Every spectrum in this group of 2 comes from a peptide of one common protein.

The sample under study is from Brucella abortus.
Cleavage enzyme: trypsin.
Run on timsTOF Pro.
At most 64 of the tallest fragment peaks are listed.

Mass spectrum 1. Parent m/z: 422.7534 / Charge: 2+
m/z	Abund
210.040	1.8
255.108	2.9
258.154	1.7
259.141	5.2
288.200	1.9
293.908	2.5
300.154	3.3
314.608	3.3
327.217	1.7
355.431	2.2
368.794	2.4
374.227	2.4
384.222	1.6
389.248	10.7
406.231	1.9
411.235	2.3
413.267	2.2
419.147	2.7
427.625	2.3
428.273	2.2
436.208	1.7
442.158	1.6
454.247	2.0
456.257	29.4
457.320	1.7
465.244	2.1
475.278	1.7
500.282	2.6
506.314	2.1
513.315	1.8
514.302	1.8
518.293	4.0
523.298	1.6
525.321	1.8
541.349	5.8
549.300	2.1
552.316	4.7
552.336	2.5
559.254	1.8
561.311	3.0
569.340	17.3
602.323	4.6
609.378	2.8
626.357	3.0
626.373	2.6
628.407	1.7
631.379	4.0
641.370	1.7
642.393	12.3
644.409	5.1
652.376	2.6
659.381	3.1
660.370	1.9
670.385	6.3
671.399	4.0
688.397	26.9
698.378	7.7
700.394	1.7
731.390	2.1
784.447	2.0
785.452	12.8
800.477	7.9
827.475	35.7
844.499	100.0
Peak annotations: y_2-H2O 258.15, y_2-NH3 259.14, int(GLE) 300.15, b_3 327.22, y_3 389.25, b_4 456.26, y_4-H2O 500.28, y_4 518.29, a_5 541.35, b_5-NH3 552.32, b_5 569.34, y_5 631.38, a_6 642.39, b_6-H2O 652.38, b_6 670.39, y_6 688.40, prec 844.50
Best match: RGLELTR (high, 99%)

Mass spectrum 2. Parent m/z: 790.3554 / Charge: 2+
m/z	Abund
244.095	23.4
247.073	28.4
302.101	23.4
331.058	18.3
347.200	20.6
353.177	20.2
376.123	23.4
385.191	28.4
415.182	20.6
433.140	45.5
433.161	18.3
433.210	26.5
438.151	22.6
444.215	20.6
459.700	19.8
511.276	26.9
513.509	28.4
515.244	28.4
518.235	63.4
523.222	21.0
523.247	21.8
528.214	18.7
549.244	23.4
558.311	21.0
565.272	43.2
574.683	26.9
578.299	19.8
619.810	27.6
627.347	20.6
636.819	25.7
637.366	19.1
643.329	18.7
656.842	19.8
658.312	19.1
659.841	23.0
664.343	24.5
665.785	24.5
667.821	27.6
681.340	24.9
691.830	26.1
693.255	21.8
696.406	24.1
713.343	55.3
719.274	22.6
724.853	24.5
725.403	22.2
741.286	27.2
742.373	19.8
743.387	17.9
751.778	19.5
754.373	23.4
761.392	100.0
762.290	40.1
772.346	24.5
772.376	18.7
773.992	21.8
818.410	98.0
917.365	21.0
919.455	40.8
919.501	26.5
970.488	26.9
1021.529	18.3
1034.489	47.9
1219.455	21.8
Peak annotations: b_2 247.07, int(DEG) 302.10, b_3 376.12, int(DEGL) 415.18, b_4 433.14, b_5-H2O 528.21, y_5 565.27, y_13-H2O^2+ 658.31, y_6 664.34, y_7-H2O 743.39, y_7 761.39, b_7 762.29, y_8 818.41, y_9 919.46, y_10-CH4SO 970.49, y_10 1034.49
Best match: MDEGLDTGPVAM(+15.99)AEK (high, 99%)

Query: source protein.
Methionyl-tRNA formyltransferase (fmt, Q576T0).

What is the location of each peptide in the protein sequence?
RGLELTR (40-46), MDEGLDTGPVAMAEK (139-153).

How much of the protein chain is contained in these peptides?
A total of 22 of 306 residues (7%).